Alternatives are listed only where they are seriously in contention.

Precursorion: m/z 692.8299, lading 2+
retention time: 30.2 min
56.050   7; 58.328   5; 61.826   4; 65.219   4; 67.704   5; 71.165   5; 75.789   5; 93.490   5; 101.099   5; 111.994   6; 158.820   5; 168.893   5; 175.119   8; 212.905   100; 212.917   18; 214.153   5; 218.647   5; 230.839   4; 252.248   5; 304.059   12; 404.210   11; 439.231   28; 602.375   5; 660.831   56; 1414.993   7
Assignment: TTM[Oxidation]IDRPDYTR
Confidence: high, 90%
Modified residues: oxidation on M3
Molecular formula: C57H93N17O21S
Monoisotopic mass: 1383.6453 Da
Error: -0.0 ppm
Bonds covered: 3 of 10
Source protein: Glucose-methanol-choline oxidoreductase (CNAG_05258, J9VS38)
Position in protein: 77-87
What each peak is: 175.12 = y1 | 404.21 = y6 2+ | 439.23 = y3 | 660.83 = precursor-CH4SO 2+

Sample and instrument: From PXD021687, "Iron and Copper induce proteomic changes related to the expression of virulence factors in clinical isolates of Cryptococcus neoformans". This one is from Cryptococcus neoformans VNI. Sample details: strain: clinical isolate 2807 (VNI); material: cytoplasmic protein extract of yeast cells; medium: minimal medium. Protein cleavage by trypsin. MS instrument: Q Exactive HF.